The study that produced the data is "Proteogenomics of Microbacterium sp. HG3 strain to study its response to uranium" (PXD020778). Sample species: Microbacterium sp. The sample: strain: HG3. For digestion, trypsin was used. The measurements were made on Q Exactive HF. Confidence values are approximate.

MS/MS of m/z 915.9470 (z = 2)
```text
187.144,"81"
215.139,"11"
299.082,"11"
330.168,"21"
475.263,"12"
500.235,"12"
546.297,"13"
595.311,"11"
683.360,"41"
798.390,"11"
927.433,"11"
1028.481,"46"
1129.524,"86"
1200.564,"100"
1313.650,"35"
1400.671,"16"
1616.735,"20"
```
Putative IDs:
- TIDTSLATTEDHASGVGR (0.99)
Modifications: none; Elemental formula: C74H123N23O31; Calculated monoisotopic mass: 1829.8755 Da; Bonds covered: 12 of 17; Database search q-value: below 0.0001; Neutral mass: 1829.879 Da
Ions assigned: 475.263 y5, 546.297 y6, 683.360 y7, 798.390 y8, 927.433 y9, 1028.481 y10, 1129.524 y11, 1200.564 y12, 1313.650 y13, 1400.671 y14, 1616.735 y16, 215.139 b2, 330.168 b3, 500.235 b5-H2O, 187.144 a2